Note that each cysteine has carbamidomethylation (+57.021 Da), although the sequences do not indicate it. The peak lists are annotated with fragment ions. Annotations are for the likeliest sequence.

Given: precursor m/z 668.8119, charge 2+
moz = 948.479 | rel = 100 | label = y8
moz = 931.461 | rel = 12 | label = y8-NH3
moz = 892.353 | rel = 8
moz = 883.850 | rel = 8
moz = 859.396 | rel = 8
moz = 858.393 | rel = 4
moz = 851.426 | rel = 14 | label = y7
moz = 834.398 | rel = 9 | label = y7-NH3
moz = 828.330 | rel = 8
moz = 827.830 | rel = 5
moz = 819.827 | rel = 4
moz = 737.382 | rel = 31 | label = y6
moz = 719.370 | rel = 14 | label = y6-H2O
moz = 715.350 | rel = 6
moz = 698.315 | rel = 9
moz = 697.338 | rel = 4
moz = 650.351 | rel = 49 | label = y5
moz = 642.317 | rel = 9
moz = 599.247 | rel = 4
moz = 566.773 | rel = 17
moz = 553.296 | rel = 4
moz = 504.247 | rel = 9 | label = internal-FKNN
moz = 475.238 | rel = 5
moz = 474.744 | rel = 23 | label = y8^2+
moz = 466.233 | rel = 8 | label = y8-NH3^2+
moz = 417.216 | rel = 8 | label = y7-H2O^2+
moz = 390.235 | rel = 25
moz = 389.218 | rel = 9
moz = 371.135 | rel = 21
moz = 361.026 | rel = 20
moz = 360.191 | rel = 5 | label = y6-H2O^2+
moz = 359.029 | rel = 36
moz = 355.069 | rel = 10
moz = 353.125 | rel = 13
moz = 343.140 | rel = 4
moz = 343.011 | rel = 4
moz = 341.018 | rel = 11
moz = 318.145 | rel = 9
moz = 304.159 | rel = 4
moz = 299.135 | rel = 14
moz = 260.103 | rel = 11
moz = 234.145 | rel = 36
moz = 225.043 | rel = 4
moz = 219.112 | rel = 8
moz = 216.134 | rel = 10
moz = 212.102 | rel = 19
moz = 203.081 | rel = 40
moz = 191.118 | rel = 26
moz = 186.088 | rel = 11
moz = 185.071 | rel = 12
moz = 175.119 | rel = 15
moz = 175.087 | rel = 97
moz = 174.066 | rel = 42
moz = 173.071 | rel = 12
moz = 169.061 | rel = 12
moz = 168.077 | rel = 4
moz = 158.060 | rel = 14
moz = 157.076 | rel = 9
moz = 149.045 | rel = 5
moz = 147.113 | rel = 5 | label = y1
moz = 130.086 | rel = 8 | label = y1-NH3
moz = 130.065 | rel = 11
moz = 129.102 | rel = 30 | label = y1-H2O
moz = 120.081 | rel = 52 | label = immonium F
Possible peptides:
1. [Acetyl]-CWPNSFKNNK (highly likely)
Formula: C59H85N17O17S | Monoisotopic mass: 1335.6030 Da | Intensity explained: 36% | Stretches of unproven order: C1-W2, F6-N9

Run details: Sampled organism(s): Homo sapiens. These are HCD spectra.